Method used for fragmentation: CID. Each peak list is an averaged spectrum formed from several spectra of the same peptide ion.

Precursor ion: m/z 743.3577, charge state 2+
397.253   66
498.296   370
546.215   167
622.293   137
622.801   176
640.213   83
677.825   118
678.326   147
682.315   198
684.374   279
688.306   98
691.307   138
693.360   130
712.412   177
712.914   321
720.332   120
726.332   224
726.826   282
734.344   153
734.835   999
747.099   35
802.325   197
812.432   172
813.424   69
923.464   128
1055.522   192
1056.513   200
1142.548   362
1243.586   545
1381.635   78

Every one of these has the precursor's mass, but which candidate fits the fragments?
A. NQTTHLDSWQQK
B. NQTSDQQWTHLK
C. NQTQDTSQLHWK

B, sequence NQTSDQQWTHLK. How many b and y ions match? 3 for A, 10 for B and 4 for C.

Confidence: firm
Fragment assignments:
ion	m/z
p-NH3 2+	734.84
y10	1243.59
y4	498.30
y9	1142.55
y5	684.37
y8 iso1	1056.51
b7	802.33
y8	1055.52
y10 2+ iso1	622.80
y6	812.43
b5	546.22
p-H2O 2+	734.34
y11-NH3 2+ iso1	678.33
y10 2+	622.29
y7-NH3	923.46
y11-NH3 2+	677.83
y6 iso1	813.42
y3	397.25